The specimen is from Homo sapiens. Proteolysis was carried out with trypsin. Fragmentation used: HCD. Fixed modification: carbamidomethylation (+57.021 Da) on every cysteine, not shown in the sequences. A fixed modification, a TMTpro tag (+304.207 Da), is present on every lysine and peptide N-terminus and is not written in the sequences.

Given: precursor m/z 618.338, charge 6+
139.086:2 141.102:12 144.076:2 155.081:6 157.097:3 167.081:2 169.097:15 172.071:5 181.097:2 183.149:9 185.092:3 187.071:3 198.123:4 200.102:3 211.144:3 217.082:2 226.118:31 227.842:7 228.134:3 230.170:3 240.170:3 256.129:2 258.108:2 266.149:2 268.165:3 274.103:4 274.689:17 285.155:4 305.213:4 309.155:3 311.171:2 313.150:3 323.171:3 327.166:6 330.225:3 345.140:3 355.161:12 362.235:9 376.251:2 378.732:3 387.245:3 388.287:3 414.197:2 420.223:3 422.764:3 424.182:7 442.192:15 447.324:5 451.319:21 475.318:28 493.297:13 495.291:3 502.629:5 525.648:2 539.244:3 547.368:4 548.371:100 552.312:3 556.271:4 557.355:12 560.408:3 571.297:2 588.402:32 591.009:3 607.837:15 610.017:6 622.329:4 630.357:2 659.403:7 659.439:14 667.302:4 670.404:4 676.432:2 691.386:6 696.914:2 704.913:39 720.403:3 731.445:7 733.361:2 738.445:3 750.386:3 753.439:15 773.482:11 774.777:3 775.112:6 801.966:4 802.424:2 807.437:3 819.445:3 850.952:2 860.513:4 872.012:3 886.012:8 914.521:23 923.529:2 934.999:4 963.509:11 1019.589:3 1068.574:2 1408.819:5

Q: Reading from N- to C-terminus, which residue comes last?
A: The residue is lysine (K).

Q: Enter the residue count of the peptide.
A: Peptide length = 31 residues.

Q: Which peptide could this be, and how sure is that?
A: GLLAQGLRPES(ph)PPPAGPLLNGAPAGESPQPK
Probability: 99%
Lower-ranked matches: n/a

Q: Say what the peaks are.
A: {"548.371": "y2+", "704.913": "b11-H3PO4++", "588.402": "b3+", "226.118": "PQ internal", "475.318": "b2+", "914.521": "b16-H3PO4++", "451.319": "y1+", "274.689": "y2++", "753.439": "b12-H3PO4++", "442.192": "ESPQ internal", "607.837": "y9++", "169.097": "PA internal", "659.439": "b4+", "557.355": "b8++", "141.102": "PA-CO internal", "355.161": "PAGE internal", "963.509": "b16++", "773.482": "y4+", "183.149": "PL-CO internal", "362.235": "b1+", "886.012": "b15-H3PO4++", "659.403": "y3-NH3+", "155.081": "GP internal", "447.324": "a2+", "172.071": "NG internal", "1408.819": "b11-H3PO4+", "934.999": "b15++", "305.213": "whole tag", "274.103": "GES internal", "285.155": "LNG internal", "801.966": "b13-H3PO4++", "198.123": "PQ-CO internal", "670.404": "b10++", "860.513": "y5+", "268.165": "GPL internal", "185.092": "SP internal", "211.144": "PL internal", "495.291": "PLLNG internal", "539.244": "PAGESP internal", "200.102": "AQ internal", "387.245": "y4++", "323.171": "PQP internal", "420.223": "PPPAG internal", "228.134": "LN internal", "560.408": "a3+", "157.097": "SP-CO internal", "187.071": "GE internal", "378.732": "y4-NH3++", "345.140": "AGES internal", "1019.589": "b18-H3PO4++", "313.150": "SPQ internal", "802.424": "b12++", "167.081": "SP-H2O internal", "1068.574": "b18++", "258.108": "AGE internal", "144.076": "NG-CO internal", "217.082": "ES internal", "676.432": "y3+", "850.952": "b13++", "266.149": "PPA internal"}

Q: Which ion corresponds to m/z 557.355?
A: m/z 557.355 is b8++: the first 8 residues (GLLAQGLR), charge 2+.

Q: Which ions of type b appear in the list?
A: b1, b2, b3, b4, b8, b10, b12, b13, b15, b16 and b18.